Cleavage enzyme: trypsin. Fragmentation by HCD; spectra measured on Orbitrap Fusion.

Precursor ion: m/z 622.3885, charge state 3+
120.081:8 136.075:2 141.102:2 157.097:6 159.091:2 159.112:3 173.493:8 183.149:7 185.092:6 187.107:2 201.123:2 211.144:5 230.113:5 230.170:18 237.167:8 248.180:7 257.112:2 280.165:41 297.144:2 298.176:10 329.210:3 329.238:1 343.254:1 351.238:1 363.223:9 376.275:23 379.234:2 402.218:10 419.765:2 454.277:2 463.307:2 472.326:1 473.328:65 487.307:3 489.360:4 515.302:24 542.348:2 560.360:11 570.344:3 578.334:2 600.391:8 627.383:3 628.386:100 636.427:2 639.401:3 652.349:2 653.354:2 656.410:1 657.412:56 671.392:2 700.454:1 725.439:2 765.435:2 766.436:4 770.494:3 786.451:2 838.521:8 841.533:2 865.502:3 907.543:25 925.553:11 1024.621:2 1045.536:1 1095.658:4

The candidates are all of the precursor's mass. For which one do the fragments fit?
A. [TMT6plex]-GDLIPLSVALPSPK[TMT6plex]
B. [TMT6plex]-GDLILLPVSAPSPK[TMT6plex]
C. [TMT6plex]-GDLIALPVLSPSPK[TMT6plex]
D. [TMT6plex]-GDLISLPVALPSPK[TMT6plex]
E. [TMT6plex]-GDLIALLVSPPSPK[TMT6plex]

A fits best. Matched b and y ions: 16 for A, 9 for B, 9 for C, 14 for D and 9 for E.

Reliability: 99%
Peak identities:
int PS-CO	157.097
int SV-CO	159.112
int IP-CO	183.149
int PS	185.092
int SV	187.107
int LS	201.123
int IP	211.144
cleaved tag	230.170
y2^2	237.167
int PLS-H2O	280.165
int PLS	298.176
y4^2	329.210
y1	376.275
b2	402.218
y2	473.328
a3	487.307
b3	515.302
y3-H2O	542.348
y3	560.360
a4	600.391
b4	628.386
y4-H2O	639.401
y4	657.412
b5	725.439
y5	770.494
b6	838.521
y6	841.533
b7-H2O	907.543
b7	925.553
b8	1024.621
b9	1095.658